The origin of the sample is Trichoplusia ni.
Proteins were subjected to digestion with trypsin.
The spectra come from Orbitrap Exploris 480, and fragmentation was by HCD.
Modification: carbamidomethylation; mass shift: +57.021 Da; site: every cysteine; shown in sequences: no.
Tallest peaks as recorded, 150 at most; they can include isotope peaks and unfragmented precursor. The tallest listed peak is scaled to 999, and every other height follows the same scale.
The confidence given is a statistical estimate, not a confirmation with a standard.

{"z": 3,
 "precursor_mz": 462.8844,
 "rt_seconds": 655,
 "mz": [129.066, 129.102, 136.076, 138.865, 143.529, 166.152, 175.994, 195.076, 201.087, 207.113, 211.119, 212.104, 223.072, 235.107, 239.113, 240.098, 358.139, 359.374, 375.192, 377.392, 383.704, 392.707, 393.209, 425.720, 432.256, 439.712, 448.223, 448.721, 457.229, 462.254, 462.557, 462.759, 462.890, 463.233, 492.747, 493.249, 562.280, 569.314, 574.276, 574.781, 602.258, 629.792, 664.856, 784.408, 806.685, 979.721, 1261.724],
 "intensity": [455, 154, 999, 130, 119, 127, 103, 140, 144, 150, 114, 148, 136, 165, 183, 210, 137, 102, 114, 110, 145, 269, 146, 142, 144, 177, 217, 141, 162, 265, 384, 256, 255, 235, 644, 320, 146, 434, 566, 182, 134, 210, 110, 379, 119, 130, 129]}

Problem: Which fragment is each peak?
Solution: 129.102 -> y1-H2O, 136.076 -> imm(Y), 201.087 -> int. AE, 207.113 -> int. YA-CO, 212.104 -> a2, 223.072 -> b2-NH3, 235.107 -> int. YA, 240.098 -> b2, 383.704 -> y6-H2O^2, 392.707 -> y6^2, 393.209 -> y6^2 13C, 432.256 -> y3, 448.223 -> y7-H2O^2, 448.721 -> y7-H2O^2 13C, 457.229 -> y7^2, 492.747 -> y8^2, 493.249 -> y8^2 13C, 569.314 -> y4, 574.276 -> y9^2, 574.781 -> y9^2 13C, 629.792 -> y10-NH3^2, 784.408 -> y6

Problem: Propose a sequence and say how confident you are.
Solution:
1) (pyro)-QQYAESQHREK | very strong, 99%

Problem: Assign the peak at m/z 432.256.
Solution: Peak at m/z 432.256, assigned y3: the last 3 residues (REK), charge 1+.

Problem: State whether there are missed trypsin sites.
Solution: Yes: after R9 (1 in all).